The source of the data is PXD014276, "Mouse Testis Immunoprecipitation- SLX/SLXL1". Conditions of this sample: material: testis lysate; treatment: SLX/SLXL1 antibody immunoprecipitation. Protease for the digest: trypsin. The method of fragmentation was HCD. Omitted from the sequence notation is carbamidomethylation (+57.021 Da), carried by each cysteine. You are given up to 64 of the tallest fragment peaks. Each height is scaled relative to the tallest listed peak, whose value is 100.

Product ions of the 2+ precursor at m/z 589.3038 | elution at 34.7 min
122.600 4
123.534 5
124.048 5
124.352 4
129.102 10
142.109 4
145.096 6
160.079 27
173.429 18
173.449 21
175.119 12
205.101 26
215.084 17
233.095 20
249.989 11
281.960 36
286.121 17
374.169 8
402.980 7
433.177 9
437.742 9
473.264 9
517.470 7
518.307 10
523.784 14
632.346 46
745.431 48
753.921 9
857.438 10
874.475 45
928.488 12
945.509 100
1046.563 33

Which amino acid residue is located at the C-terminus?
R, arginine.

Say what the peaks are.
175.119	y1
205.101	a2
215.084	b2-H2O
233.095	b2
286.121	b3-H2O
433.177	b4
437.742	y7(2+)
473.264	y8(2+)
518.307	y4
523.784	y9(2+)
632.346	y5
745.431	y6
857.438	y7-NH3
874.475	y7
928.488	y8-NH3
945.509	y8
1046.563	y9

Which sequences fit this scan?
MTAELNNTKR
Confidence: 99%

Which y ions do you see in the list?
y1, y4, y5, y6, y7, y8 and y9.

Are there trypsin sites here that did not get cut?
Total missed: 1 (after K9).

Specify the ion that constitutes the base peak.
The peak at m/z 945.509 is the ion y8, which here means the last 8 residues (AELNNTKR), charge 1+.